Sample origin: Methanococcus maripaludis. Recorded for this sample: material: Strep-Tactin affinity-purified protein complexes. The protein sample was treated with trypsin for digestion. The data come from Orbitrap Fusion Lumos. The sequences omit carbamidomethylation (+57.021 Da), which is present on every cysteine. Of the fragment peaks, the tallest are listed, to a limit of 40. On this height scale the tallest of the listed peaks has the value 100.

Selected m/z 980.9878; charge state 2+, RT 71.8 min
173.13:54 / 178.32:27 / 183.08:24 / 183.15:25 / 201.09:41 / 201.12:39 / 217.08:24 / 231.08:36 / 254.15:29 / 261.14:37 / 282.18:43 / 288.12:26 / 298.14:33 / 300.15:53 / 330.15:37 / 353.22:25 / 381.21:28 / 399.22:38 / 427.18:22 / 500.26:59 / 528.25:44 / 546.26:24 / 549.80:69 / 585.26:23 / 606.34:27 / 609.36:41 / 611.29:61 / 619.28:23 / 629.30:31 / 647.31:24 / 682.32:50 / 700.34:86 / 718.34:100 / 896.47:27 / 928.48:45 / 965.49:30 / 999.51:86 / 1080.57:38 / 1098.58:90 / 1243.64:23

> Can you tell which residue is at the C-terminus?
D = aspartate.

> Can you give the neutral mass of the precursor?
Subtract 1.00728 from the m/z and multiply the result by 2: 1959.961 Da.

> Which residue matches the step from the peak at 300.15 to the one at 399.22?
Observed difference: 99.07. Matching residue: valine (V). Residue mass: 99.07.

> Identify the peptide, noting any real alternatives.
EAVVM[Oxidation]TAPIAVLDTEASLD
Match confidence: confident

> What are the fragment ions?
173.13 -> internal SL-CO, 183.08 -> b2-H2O, 201.09 -> b2, 201.12 -> internal SL, 217.08 -> internal DT, 282.18 -> internal API, 288.12 -> internal EAS, 300.15 -> b3, 353.22 -> internal APIA, 381.21 -> b4-H2O, 399.22 -> b4, 528.25 -> b5-H2O, 546.26 -> b5, 609.36 -> internal PIAVLD, 629.30 -> b6-H2O, 647.31 -> b6, 700.34 -> b7-H2O, 718.34 -> b7, 928.48 -> b9, 999.51 -> b10, 1080.57 -> b11-H2O, 1098.58 -> b11, 1243.64 -> y12

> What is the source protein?
S-layer protein (TIGR01564 family) (HNP90_001164, A0A7J9PGB5), residues 473 to 491.

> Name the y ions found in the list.
y12.

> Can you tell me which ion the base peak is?
m/z 718.34 corresponds to b7, i.e. the first 7 residues (EAVVMTA), charge 1+.